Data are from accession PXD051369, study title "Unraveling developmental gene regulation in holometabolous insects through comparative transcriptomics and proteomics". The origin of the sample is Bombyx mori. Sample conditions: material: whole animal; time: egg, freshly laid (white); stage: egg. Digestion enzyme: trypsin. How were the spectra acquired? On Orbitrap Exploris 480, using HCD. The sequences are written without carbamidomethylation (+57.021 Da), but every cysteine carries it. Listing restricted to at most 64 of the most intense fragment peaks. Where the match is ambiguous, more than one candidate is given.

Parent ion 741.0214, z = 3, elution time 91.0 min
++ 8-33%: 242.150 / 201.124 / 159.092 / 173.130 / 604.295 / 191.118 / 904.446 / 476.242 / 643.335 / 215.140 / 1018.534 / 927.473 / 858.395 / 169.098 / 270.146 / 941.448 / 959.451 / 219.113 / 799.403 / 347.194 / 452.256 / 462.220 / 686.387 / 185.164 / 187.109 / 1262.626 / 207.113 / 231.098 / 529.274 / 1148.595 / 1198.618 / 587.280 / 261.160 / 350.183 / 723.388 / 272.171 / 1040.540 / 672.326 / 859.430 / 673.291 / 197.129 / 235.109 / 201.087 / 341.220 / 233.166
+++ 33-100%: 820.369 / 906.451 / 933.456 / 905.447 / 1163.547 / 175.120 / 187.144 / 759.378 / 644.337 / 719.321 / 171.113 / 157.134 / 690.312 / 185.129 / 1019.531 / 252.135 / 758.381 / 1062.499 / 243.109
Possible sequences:
  LANDFEPATVTELTDQEAEK - 0.99
Modified residues: none
Calculated monoisotopic mass: 2220.0434 Da
Intensity explained: 36%
Bonds covered: 13 of 19
Protein: Nuclear migration protein nudC (692957, Q2F5N8)
Taxon: Bombyx mori
Observed mass: 2220.042 Da
Order not shown by the fragments: L1-A2, N3-D4, F5-E6, P7-A8, A18-K20
Peak identities: a2 at 157.13, b2 at 185.13, internal-PAT-H2O at 252.14, internal-PAT at 270.15, y3 at 347.19, y4 at 476.24, y5 at 604.30, b6-NH3 at 673.29, b6 at 690.31, y6 at 719.32, y7 at 820.37, b8 at 858.40, y16++ at 904.45, y8 at 933.46, b9-H2O at 941.45, b9 at 959.45, y9 at 1062.50, y10 at 1163.55, y11 at 1262.63